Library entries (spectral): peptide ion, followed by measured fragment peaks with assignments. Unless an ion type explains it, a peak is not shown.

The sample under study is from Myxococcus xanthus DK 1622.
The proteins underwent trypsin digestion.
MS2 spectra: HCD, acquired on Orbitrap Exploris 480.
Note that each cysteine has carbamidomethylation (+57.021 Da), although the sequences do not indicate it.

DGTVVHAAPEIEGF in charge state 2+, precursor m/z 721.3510
334.139/19 = y3-H2O
469.230/10 = internal PEIE
609.305/18 = b6
680.337/46 = b7
691.335/20 = y6
751.374/100 = b8
977.471/99 = b10
1090.550/46 = b11
1219.596/37 = b12
1276.632/14 = b13
Probability: 99%

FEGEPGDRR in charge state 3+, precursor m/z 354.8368
270.109/18 = internal PGD
277.119/8 = b2
292.151/28 = y5-NH3++
300.665/100 = y5++
331.220/15 = y2
334.143/4 = b3
393.696/96 = y7++
449.213/28 = y8-H2O++
458.218/63 = y8++
486.245/5 = y4-NH3
583.293/13 = y5-NH3
600.323/4 = y5
Probability: 99%

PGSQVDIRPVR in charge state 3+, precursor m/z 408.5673
270.194/1 = internal IR
273.120/1 = internal GSQ
312.204/2 = y5-NH3++
320.717/100 = y5++
352.162/1 = b4-H2O
370.172/4 = b4
371.240/7 = y3
402.564/2 = precursor-H2O+++
427.766/2 = y7++
466.314/1 = internal IRPV
469.243/1 = b5
491.795/3 = y8++
510.316/2 = y4-NH3
535.310/14 = y9++
554.816/3 = y10-H2O++
563.821/56 = y10++
566.258/2 = b6-H2O
584.269/10 = b6
623.400/1 = y5-NH3
738.427/3 = y6-NH3
837.494/1 = y7-NH3
Probability: 99%